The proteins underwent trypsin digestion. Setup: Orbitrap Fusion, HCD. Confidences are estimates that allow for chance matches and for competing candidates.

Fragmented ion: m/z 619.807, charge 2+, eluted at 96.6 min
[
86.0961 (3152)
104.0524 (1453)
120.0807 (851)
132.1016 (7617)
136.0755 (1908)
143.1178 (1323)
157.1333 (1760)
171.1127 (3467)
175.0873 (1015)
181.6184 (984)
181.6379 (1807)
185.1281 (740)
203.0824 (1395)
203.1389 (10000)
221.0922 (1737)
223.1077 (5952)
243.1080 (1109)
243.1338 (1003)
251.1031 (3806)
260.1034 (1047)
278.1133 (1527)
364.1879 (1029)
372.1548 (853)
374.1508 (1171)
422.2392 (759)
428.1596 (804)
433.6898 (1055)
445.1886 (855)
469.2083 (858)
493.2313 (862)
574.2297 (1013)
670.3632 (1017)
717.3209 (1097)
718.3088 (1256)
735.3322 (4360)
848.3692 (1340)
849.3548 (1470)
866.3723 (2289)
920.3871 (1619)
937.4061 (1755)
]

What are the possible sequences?
SYLENQMAVAL
Estimated confidence: 99%

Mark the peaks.
203.1389: y2 | 132.1016: y1 | 223.1077: a2 | 735.3322: b6 | 251.1031: b2 | 171.1127: AV internal | 86.0961: immonium L/I | 866.3723: b7 | 136.0755: immonium Y | 937.4061: b8 | 920.3871: b8-NH3 | 849.3548: b7-NH3 | 104.0524: immonium M | 848.3692: b7-H2O | 143.1178: AV-CO internal | 718.3088: b6-NH3 | 374.1508: NQM internal | 243.1080: NQ internal | 717.3209: b6-H2O | 364.1879: b3 | 243.1338: LE internal | 493.2313: b4 | 445.1886: NQMA internal | 372.1548: ENQ internal | 185.1281: y2-H2O